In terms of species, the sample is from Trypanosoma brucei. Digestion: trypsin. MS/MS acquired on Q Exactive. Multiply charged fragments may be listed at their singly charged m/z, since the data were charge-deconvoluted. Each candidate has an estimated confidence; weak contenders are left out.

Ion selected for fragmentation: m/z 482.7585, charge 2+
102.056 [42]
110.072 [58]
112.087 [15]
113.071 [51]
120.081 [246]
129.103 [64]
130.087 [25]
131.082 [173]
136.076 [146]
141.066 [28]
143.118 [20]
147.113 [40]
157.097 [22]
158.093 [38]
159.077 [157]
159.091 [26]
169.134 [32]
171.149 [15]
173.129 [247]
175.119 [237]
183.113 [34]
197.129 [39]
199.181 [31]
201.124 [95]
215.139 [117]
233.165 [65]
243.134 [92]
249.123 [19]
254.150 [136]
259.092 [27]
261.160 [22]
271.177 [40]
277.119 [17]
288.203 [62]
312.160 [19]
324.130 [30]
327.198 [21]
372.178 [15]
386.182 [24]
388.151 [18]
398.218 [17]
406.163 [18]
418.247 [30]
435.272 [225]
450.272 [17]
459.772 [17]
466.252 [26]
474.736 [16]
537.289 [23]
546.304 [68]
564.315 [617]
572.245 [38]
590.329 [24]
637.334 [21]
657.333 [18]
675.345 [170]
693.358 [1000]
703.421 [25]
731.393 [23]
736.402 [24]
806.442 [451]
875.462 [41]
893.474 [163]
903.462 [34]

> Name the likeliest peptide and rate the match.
{"ASLEEFLR": "99%"}

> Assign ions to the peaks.
175.119 (y1+) | 288.203 (y2+) | 435.272 (y3+) | 564.315 (y4+) | 693.358 (y5+) | 806.442 (y6+) | 893.474 (y7+) | 159.077 (b2+) | 158.093 (y1-NH3+) | 271.177 (y2-NH3+) | 418.247 (y3-NH3+) | 546.304 (y4-H2O+) | 675.345 (y5-H2O+) | 875.462 (y7-H2O+) | 141.066 (b2-H2O+) | 254.150 (b3-H2O+) | 131.082 (a2+) | 173.129 (internal SL-CO) | 183.113 (internal SL-H2O) | 201.124 (internal SL) | 215.139 (internal LE-CO) | 233.165 (internal FL-CO) | 243.134 (internal LE) | 249.123 (internal EF-CO) | 259.092 (internal EE) | 261.160 (internal FL) | 277.119 (internal EF) | 372.178 (internal LEE) | 388.151 (internal EEF-H2O) | 406.163 (internal EEF) | 102.056 (imm(E)) | 112.087 (imm(R-NH3)) | 120.081 (imm(F))

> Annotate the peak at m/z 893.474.
You are looking at y7+ at m/z 893.474, which corresponds to the last 7 residues (SLEEFLR), charge 1+.

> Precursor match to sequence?
Error in ppm: -0.1 (calculated m/z 482.7585).

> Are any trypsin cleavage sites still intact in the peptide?
None.